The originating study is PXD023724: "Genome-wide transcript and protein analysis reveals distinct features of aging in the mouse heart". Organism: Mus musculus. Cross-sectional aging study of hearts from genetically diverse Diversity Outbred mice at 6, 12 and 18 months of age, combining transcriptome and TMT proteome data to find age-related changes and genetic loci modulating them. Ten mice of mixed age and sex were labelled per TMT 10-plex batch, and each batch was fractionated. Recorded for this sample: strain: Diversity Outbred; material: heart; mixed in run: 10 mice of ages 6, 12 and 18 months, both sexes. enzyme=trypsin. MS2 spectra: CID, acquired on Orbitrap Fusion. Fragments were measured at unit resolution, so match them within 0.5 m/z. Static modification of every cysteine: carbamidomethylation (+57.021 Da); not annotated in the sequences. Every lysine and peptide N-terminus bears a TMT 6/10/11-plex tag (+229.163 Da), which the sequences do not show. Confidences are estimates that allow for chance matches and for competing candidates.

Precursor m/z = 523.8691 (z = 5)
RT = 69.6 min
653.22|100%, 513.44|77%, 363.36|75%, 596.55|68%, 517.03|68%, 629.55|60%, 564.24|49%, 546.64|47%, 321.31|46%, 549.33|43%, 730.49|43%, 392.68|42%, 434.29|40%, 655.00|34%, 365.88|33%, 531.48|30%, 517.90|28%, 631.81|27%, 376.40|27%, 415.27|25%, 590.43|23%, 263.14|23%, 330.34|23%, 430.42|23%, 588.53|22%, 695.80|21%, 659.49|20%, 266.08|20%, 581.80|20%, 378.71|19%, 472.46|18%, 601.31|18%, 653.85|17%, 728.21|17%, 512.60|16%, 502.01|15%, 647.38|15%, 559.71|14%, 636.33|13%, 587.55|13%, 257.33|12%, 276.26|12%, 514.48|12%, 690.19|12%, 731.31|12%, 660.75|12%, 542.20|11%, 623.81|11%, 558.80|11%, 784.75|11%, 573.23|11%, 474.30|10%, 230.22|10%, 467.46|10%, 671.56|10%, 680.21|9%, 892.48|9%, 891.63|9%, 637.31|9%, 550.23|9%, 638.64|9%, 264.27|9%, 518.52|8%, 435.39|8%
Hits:
1. EATQAVLDKPETLSSDASTR and a calcium ion in place of two protons (+37.947 Da), position not fixed by the fragments | fairly confident
Organism: Mus musculus
Assigned peaks: 276.26 [y2] | 363.36 [y3] | 430.42 [b2] | 434.29 [y4] | 435.39 [y4 M+1] | 513.44 [b3-H2O] | 514.48 [b3-H2O M+1] | 531.48 [b3] | 549.33 [y5] | 550.23 [y5 M+1] | 596.55 [y14³⁺] | 601.31 [y11²⁺] | 629.55 [y15³⁺] | 636.33 [y6] | 653.22 [y16³⁺] | 659.49 [b4] | 730.49 [b5] | 731.31 [b5 M+1]